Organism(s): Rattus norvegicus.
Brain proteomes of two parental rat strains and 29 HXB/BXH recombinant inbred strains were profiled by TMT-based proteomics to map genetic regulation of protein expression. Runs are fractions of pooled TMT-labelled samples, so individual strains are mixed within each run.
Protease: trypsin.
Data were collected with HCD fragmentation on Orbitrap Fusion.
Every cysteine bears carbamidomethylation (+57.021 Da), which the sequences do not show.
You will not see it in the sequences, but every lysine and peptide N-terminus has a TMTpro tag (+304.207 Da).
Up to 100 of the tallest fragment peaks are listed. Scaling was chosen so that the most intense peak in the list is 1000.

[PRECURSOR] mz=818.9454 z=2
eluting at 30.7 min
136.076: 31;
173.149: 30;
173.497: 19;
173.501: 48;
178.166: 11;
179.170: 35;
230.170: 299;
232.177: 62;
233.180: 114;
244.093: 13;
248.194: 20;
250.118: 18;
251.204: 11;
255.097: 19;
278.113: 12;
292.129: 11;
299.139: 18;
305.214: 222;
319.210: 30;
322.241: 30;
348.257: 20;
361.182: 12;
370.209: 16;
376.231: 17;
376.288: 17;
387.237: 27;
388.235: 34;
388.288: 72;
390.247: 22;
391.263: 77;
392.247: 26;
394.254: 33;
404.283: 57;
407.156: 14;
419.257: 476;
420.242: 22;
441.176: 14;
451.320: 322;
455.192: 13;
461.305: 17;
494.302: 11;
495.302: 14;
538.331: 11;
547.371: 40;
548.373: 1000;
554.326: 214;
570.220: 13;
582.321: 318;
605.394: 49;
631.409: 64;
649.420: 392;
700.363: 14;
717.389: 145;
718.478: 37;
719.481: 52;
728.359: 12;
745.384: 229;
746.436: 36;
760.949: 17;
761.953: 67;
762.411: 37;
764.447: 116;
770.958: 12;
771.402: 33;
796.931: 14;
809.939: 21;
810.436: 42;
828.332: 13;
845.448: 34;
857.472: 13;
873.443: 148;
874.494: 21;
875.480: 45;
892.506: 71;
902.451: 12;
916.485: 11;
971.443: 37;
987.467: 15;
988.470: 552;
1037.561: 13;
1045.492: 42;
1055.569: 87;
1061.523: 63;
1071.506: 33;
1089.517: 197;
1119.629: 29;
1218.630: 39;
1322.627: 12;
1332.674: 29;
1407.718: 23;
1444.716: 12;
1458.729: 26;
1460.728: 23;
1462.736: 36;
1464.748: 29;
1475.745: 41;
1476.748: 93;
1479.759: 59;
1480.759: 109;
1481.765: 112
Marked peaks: Imm-Y (136.076), internal-QD (244.093), internal-YQ (292.129), whole tag (305.214), a_1+ (391.263), internal-YQD (407.156), b_1+ (419.257), y_1+ (451.320), internal-YYQ (455.192), y_2+ (548.373), a_2+ (554.326), internal-YYQD (570.220), b_2+ (582.321), y_3-H2O+ (631.409), y_3+ (649.420), a_3+ (717.389), b_3-NH3+ (728.359), b_3+ (745.384), y_4-H2O+ (746.436), y_4+ (764.447), prec-H2O++ (809.939), prec-NH3++ (810.436), a_4+ (845.448), b_4+ (873.443), y_5-H2O+ (874.494), y_5-NH3+ (875.480), y_5+ (892.506), b_5-NH3+ (971.443), b_5+ (988.470), y_6-H2O+ (1037.561), y_6+ (1055.569), a_6+ (1061.523), b_6-H2O+ (1071.506), b_6+ (1089.517), y_7+ (1218.630)
Proposed peptides:
* NYYQDTPK (0.99)
Mods: only the fixed ones | Elemental formula: C62[13C]14H115N13[15N]4O22 | Theoretical neutral mass: 1635.8754 Da | Error: +0.5 ppm | Cleavages seen: 7 of 7 | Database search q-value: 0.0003 | Protein: Nucleolar protein 16 (Nop16, Q1RP77) | Species: Rattus norvegicus | Order taken from the database: none